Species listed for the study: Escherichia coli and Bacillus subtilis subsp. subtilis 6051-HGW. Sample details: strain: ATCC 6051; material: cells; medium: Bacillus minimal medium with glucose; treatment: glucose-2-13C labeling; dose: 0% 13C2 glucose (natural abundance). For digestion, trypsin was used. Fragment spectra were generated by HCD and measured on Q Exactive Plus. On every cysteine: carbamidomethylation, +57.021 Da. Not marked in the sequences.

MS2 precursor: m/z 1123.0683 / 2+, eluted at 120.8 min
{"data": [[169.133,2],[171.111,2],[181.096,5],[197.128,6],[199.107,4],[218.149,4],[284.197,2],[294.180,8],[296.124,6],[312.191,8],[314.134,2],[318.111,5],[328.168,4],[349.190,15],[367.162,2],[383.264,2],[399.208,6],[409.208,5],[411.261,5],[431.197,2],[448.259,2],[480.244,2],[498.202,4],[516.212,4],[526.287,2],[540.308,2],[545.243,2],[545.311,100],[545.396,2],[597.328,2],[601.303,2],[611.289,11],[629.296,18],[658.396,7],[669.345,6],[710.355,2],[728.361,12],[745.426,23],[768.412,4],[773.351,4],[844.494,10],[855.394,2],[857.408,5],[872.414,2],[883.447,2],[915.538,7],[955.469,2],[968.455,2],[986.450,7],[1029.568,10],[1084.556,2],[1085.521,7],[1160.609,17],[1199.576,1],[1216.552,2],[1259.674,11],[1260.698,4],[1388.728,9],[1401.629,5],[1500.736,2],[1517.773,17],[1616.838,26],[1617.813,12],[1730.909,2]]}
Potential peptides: {"MADPTIVEEVMNAVSIPVMAK": 0.99}
Modified residues: none
Elemental formula: C97H165N23O31S3
Matched intensity: 86%
Cleavages seen: 16 of 20
From protein: Pyridoxal 5'-phosphate synthase subunit PdxS (pdxS, P37527)
Position in protein: 61-81
Protein's organism: Bacillus subtilis
Matched peaks: 218.149 y_2 | 349.190 y_3 | 448.259 y_4 | 545.311 y_5 | 658.396 y_6 | 745.426 y_7 | 844.494 y_8 | 915.538 y_9 | 1029.568 y_10 | 1160.609 y_11 | 1259.674 y_12 | 1388.728 y_13 | 1517.773 y_14 | 1616.838 y_15 | 318.111 b_3 | 516.212 b_5 | 629.296 b_6 | 728.361 b_7 | 857.408 b_8 | 986.450 b_9 | 1085.521 b_10 | 1216.552 b_11 | 1401.629 b_13 | 498.202 b_5-H2O | 611.289 b_6-H2O | 710.355 b_7-H2O | 601.303 a_6 | 169.133 internal PV-CO | 171.111 internal AV | 181.096 internal PT-H2O | 197.128 internal PV | 199.107 internal PT | 294.180 internal PTI-H2O | 296.124 internal DPT-H2O | 312.191 internal PTI | 314.134 internal DPT | 328.168 internal PVM | 399.208 internal PVMA | 411.261 internal PTIV | 669.345 internal PTIVEE